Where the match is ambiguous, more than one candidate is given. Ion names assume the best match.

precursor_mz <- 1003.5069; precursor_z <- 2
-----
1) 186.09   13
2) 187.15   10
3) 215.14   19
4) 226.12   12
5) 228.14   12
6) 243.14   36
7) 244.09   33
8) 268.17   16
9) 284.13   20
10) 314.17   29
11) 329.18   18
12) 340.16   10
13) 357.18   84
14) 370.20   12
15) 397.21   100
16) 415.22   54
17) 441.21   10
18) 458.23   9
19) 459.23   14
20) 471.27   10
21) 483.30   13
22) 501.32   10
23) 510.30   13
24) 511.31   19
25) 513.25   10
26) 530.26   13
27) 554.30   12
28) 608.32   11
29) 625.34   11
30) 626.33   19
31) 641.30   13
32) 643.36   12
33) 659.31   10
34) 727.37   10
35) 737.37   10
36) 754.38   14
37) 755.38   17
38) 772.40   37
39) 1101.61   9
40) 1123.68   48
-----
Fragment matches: none made
Putative IDs: unidentified

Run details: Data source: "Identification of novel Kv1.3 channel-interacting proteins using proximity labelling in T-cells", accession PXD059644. The material is from Homo sapiens. Proteins were subjected to digestion with trypsin. Mass spectrometer used: Q Exactive. Fragments with a clear isotope pattern were recalculated as singly charged ions.